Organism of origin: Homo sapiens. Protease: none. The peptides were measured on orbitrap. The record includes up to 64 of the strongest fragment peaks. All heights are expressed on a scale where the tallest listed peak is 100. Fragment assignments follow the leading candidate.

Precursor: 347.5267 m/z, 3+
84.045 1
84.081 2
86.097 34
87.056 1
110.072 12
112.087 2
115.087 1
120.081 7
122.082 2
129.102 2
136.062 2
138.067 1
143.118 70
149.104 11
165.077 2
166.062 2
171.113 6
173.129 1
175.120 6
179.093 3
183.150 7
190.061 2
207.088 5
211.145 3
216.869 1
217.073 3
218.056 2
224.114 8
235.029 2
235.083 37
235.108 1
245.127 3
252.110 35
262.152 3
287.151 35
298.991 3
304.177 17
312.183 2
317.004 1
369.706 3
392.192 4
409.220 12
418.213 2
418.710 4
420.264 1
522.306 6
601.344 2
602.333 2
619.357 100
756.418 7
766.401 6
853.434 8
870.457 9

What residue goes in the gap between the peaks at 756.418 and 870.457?
The residue mass of asparagine (N) is 114.043, which matches the gap of 114.039.

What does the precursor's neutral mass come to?
Multiplying (m/z − 1.00728) by 3 gives a neutral mass of 1039.558 Da.

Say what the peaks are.
y1 = 175.120, y2 = 262.152, y3 = 409.220, y4 = 522.306, y5 = 619.357, y6 = 756.418, y7 = 870.457, b2 = 171.113, y2-NH3 = 245.127, y3-NH3 = 392.192, y5-H2O = 601.344, y5-NH3 = 602.333, y6-H2O 2+ = 369.706, y7-NH3 = 853.434, a2 = 143.118, internal-PI-CO = 183.150, internal-PI = 211.145, internal-NH-CO = 224.114, internal-FS = 235.108, internal-NH = 252.110, Imm-L/I = 86.097, Imm-N = 87.056, Imm-H = 110.072, Imm-R-NH3 = 112.087, Imm-F = 120.081

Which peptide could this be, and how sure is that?
GINHPIFSR
Confidence: 99%

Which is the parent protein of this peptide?
DNA replication ATP-dependent helicase/nuclease DNA2 (DNA2, P51530), residues 745 to 753.